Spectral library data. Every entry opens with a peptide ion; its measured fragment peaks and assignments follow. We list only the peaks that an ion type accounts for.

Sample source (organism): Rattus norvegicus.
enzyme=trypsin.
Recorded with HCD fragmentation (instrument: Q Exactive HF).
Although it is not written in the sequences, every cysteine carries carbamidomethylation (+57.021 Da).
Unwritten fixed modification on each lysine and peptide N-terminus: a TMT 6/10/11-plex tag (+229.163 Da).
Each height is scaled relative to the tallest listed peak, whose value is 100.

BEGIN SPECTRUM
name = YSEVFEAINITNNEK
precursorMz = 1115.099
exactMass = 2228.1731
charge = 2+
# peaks
230.170[100] "whole tag"
365.238[12] "a1"
376.276[71] "y1"
393.233[37] "b1"
480.267[17] "b2"
505.319[18] "y2"
609.309[66] "b3"
619.364[20] "y3"
708.379[61] "b4"
733.405[27] "y4"
834.453[58] "y5"
855.444[34] "b5"
947.536[19] "y6"
984.489[55] "b6"
1044.557[11] "y7-NH3"
1055.528[53] "b7"
1061.580[59] "y7"
1106.587[88] "prec-NH3^2+"
1168.612[37] "b8"
1245.698[32] "y9"
1282.652[29] "b9"
1374.739[16] "y10"
1395.742[18] "b10"
1521.820[26] "y11"
1620.877[13] "y12"
END SPECTRUM
Reliability: 0.99